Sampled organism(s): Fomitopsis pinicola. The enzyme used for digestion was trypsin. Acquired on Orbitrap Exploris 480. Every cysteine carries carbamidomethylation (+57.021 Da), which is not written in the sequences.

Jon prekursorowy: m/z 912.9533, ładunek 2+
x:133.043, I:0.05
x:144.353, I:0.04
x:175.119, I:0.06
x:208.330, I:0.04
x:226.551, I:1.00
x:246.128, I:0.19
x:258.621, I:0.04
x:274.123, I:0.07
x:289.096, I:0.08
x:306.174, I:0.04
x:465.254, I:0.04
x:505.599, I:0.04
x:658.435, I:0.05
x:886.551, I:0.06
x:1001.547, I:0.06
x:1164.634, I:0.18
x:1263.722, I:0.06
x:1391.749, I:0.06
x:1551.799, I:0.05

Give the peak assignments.
a1 133.043, y1 175.119, a2 246.128, b2 274.123, y6 658.435, y8 886.551, y9 1001.547, y10 1164.634, y12 1391.749, y13 1551.799

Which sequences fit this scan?
CICQVYDN[Deamidated]LGLTVLR (95%)

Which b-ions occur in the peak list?
b2.

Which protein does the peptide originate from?
Polyketide synthase (FOMPIDRAFT_55309, S8DP68, Fomitopsis schrenkii), residues 1415 to 1429.

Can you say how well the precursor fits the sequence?
Theoretical m/z 912.9528; mass error +0.6 ppm.